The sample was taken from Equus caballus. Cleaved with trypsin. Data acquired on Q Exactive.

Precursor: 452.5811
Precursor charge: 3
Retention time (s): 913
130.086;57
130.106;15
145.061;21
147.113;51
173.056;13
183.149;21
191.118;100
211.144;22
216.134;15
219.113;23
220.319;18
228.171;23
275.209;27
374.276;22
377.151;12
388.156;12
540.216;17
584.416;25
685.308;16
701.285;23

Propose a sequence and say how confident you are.
DGQERDAPIVKK (99%)

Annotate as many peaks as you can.
147.113  y1
275.209  y2
374.276  y3
584.416  y5
173.056  b2
701.285  b6
130.086  y1-NH3
145.061  a2
183.149  int. PI-CO
211.144  int. PI
228.171  int. VK

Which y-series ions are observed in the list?
y1, y2, y3 and y5.

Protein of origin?
Fibronectin (FN1, Q28377), residues 1158 to 1169.